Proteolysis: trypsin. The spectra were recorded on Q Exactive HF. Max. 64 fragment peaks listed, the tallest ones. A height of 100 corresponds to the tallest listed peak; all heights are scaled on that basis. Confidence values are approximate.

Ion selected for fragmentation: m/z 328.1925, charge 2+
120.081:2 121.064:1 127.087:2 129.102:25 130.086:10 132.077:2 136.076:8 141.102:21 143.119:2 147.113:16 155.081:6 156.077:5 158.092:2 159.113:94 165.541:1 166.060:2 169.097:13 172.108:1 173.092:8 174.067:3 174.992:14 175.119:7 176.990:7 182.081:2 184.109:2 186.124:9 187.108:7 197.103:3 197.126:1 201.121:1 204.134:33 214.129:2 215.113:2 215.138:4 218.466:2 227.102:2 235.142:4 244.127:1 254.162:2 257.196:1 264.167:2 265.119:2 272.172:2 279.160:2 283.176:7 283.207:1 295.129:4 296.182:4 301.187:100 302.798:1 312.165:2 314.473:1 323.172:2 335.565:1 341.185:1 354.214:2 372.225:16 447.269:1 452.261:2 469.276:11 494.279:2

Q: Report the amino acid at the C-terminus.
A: K, lysine.

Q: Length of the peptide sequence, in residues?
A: Number of residues: 7.

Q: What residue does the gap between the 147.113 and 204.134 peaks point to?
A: Difference 57.021, in line with glycine (G) (residue mass 57.021).

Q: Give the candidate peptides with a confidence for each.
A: SVPAPGK (almost certain, 98%)

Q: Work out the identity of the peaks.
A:
m/z 127.087: int(PG-CO)
m/z 129.102: y1-H2O
m/z 130.086: y1-NH3
m/z 147.113: y1
m/z 155.081: int(PG)
m/z 159.113: a2
m/z 169.097: b2-H2O
m/z 186.124: y2-H2O
m/z 187.108: b2
m/z 197.126: int(VP)
m/z 204.134: y2
m/z 235.142: y5(2+)
m/z 283.176: y3-H2O
m/z 301.187: y3
m/z 323.172: int(PAPG)
m/z 354.214: y4-H2O
m/z 372.225: y4
m/z 469.276: y5

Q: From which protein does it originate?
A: Dienelactone hydrolase family protein (CAN33_0045660, A0A505HVV6, Aspergillus niger), residues 1331 to 1337; the same sequence is also encoded elsewhere (other genes: 11).